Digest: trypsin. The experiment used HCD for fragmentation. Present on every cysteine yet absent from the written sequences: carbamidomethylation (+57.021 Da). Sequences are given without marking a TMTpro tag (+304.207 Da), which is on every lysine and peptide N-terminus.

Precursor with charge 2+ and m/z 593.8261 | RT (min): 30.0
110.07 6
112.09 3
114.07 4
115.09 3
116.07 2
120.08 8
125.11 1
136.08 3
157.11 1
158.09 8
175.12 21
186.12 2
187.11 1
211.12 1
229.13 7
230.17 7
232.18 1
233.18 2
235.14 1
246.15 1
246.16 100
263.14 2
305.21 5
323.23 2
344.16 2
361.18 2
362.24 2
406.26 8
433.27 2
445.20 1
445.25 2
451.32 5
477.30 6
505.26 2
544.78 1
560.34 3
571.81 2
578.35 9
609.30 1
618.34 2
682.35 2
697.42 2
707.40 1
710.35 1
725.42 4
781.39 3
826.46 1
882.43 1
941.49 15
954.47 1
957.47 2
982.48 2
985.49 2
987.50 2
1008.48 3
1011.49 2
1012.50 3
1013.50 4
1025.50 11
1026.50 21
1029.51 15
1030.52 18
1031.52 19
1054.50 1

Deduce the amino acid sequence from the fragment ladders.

The neutral mass of the precursor (m/z 593.8261, 2+) is 1185.638 Da.

We read the y series from the C-terminus, starting from water plus a proton (19.018):
y1 175.12: +156.10 = R
y2 246.16: +71.04 = A
y3 361.18: +115.02 = D
y5 609.30: +248.12 = a gap consistent with F + T
y6 710.35: +101.05 = T
y7 781.39: +71.04 = A
The gap from the last y ion to the whole peptide (MH+) is 405.25, which corresponds to T with the terminal +304.21

b fragments, read from the N-terminus, starting with one proton (1.007):
b1 406.26: +405.25 = T with the terminal +304.21
b2 477.30: +71.04 = A
b3 578.35: +101.05 = T
b4 725.42: +147.07 = F
b5 826.46: +101.04 = T
b6 941.49: +115.03 = D
Step from the final b ion to the whole peptide (MH+ - H2O): 227.14 = a gap consistent with A + R, or L/I + N, or Q + V

Spectrum assigned to TATFTDAR (calc. 1185.631 Da).

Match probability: 0.99
Peak assignments: imm(R-NH3) at 112.09; imm(F) at 120.08; y1-H2O at 157.11; y1-NH3 at 158.09; y1 at 175.12; y2-NH3 at 229.13; y2 at 246.16; intact tag at 305.21; y3-NH3 at 344.16; y3 at 361.18; b1 at 406.26; y4-NH3 at 445.20; b2 at 477.30; b3-H2O at 560.34; b3 at 578.35; y5 at 609.30; a4 at 697.42; b4-H2O at 707.40; y6 at 710.35; b4 at 725.42; y7 at 781.39; b5 at 826.46; b6 at 941.49